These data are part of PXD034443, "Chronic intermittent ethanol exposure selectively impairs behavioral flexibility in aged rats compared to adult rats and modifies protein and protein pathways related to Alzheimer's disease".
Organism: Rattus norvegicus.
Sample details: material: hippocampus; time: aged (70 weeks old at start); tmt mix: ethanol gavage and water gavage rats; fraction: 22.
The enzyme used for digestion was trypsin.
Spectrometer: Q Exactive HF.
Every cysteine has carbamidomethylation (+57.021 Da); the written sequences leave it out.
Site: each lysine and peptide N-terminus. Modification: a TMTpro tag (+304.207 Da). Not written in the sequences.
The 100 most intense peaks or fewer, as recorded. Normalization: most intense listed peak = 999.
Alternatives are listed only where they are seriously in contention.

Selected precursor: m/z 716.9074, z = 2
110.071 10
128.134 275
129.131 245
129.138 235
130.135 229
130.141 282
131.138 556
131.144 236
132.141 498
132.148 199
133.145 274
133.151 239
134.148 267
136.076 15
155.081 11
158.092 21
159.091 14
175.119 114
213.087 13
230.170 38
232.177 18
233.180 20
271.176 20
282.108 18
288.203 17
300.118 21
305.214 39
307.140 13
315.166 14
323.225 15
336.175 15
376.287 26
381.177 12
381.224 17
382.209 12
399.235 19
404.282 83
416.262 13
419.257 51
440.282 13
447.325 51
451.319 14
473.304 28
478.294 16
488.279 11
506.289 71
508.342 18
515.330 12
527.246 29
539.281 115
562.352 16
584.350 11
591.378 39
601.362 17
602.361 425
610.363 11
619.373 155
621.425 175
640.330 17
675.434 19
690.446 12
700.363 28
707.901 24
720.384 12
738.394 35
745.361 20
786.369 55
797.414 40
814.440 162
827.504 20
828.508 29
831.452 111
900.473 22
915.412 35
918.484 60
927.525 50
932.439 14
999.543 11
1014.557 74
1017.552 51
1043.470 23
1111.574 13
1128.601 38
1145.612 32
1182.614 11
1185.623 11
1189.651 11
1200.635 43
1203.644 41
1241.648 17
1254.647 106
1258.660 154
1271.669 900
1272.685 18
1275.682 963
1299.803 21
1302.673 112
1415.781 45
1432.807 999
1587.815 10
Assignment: NSLPDSVQIR (confident)
Modifications: only the fixed ones; Molecular formula: C55[13C]7H106N16[15N]2O20; Calculated mass: 1431.8006 Da; Error: -0.3 ppm; Backbone bonds with an ion: 8 of 9; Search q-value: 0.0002; Protein match: Eukaryotic translation initiation factor 6 (Eif6, Q3KRD8); Residues: 86-95; Organism: Rattus norvegicus; Order not fixed by the main ion series: P4-D5
Fragment annotation: {"175.119": "y1 +R", "288.203": "y2 +I", "416.262": "y3 +Q", "515.330": "y4 +V", "602.361": "y5 +S", "814.440": "y7 +PD", "927.525": "y8 +L", "1014.557": "y9 +S", "419.257": "b1 +N", "506.289": "b2 +S", "619.373": "b3 +L", "831.452": "b5 +PD", "918.484": "b6 +S", "1017.552": "b7 +V", "1145.612": "b8 +Q", "158.092": "y1-NH3", "271.176": "y2-NH3", "399.235": "y3-NH3", "584.350": "y5-H2O", "700.363": "y6-NH3", "797.414": "y7-NH3", "488.279": "b2-H2O", "601.362": "b3-H2O", "900.473": "b6-H2O", "999.543": "b7-H2O", "478.294": "a2", "591.378": "a3", "707.901": "precursor-H2O++", "1432.807": "precursor", "282.108": "PDS-H2O internal", "300.118": "PDS internal", "315.166": "SVQ internal", "527.246": "PDSVQ internal", "640.330": "PDSVQI internal", "305.214": "intact tag", "128.134": "reporter ion", "129.131": "reporter ion", "129.138": "reporter ion", "130.135": "reporter ion", "130.141": "reporter ion", "131.138": "reporter ion", "131.144": "reporter ion", "132.141": "reporter ion", "132.148": "reporter ion", "133.145": "reporter ion", "133.151": "reporter ion", "134.148": "reporter ion"}